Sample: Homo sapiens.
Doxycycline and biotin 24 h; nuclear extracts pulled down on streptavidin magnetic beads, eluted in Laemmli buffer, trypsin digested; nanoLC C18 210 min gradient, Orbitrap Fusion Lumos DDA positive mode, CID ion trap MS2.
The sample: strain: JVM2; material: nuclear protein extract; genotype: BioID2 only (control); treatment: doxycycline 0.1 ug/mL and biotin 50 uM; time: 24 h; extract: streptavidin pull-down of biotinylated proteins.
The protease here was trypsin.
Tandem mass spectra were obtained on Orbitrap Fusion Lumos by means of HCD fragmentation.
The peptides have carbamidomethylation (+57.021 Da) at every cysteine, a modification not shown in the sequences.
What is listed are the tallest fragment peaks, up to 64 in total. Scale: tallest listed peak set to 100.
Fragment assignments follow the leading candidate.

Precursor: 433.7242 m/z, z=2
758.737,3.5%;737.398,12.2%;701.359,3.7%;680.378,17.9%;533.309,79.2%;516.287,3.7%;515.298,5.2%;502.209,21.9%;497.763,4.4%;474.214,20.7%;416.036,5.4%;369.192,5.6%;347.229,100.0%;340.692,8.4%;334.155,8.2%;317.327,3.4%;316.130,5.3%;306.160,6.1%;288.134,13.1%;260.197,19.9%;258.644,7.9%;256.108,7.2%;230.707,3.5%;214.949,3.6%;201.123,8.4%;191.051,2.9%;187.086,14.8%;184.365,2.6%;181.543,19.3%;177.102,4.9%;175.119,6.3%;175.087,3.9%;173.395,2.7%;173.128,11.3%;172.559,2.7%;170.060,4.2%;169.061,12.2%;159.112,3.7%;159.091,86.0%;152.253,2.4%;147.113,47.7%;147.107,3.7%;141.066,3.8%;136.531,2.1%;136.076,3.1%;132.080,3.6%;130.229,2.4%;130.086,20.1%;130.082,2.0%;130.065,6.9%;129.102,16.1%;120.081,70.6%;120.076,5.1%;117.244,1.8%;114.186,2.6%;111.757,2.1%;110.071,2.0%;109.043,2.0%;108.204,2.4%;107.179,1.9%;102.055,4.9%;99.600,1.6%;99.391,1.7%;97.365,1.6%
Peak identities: y1 +K (147.113); y2 +L (260.197); y3 +S (347.229); y4 +W (533.309); y5 +F (680.378); y5²⁺ (340.692); y6 +G (737.398); y1-H2O (129.102); y1-NH3 (130.086); y4-H2O (515.298); y4-NH3 (516.287); y4-NH3²⁺ (258.644); b2-H2O (169.061); b3-H2O (316.130); b4-H2O (502.209); a1 (102.055); SL-CO internal (173.128); SL internal (201.123); FW-CO internal (306.160); FW internal (334.155); immonium F (120.081); immonium W (159.091)
Call: EGFWSLK - 99%
Error: +0.5 ppm
Share of listed intensity explained: 74%
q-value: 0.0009
Protein: Helicase SRCAP (SRCAP, Q6ZRS2)
Species: Homo sapiens
Measured neutral mass: 865.434 Da
Residues the ladder does not order: none